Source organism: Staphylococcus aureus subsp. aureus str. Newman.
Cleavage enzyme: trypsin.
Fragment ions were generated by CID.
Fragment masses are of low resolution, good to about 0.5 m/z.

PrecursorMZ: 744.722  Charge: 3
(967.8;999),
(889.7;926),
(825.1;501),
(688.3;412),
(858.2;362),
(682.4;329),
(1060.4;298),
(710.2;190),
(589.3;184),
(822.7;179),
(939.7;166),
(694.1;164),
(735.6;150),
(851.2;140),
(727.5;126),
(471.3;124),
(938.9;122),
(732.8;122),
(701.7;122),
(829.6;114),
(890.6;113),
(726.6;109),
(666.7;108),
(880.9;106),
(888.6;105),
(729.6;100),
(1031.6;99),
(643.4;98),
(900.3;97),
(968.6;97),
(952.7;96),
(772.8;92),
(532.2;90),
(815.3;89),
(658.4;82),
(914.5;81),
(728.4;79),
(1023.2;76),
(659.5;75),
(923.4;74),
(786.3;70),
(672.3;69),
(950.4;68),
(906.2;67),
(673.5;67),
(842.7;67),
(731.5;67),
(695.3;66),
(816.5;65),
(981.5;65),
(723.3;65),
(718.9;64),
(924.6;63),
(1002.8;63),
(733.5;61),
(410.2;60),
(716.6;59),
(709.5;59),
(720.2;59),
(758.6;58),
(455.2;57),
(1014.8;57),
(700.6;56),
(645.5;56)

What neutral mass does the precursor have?
2231.144 Da. Working: subtract the proton mass 1.00728 from the m/z, then multiply by 3.

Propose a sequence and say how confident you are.
* IGQGVEFDYATVHAVWAIQK	99%

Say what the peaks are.
815.3 = y7, 952.7 = y8, 694.1 = y12++, 825.1 = y14++, 889.7 = y15++, 938.9 = y16++, 967.8 = y17++, 1031.6 = y18++, 688.3 = y18+++, 1060.4 = y19++, 455.2 = b5, 731.5 = b7, 709.5 = b13++, 727.5 = y6-NH3

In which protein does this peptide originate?
Carbamoyl phosphate synthase large chain (carB, A6QGA4), residues 564 to 583.

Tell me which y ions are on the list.
y7, y8, y12, y14, y15, y16, y17, y18 and y19.

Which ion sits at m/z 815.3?
Assignment for m/z 815.3: y7, i.e. the last 7 residues (AVWAIQK), charge 1+.

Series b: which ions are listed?
b5, b7 and b13.